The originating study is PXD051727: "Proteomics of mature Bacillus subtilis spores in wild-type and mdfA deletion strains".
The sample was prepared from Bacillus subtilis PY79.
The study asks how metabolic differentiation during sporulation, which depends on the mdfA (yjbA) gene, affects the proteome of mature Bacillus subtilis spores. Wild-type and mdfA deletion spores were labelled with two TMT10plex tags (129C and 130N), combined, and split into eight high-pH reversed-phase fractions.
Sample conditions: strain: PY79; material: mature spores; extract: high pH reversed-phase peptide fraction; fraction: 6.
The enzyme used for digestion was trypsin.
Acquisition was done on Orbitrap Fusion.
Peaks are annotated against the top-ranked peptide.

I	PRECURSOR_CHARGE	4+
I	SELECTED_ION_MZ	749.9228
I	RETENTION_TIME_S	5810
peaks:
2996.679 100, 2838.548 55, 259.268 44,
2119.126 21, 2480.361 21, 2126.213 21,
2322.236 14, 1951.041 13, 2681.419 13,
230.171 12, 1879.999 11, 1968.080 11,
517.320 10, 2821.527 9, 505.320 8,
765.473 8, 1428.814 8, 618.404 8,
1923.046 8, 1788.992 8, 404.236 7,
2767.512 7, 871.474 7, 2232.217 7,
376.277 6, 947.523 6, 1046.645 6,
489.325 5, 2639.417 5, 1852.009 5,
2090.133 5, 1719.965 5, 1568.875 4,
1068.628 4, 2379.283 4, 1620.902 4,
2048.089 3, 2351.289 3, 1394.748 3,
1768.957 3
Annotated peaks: none
Candidate: none found
Precursor neutral mass: 2995.662 Da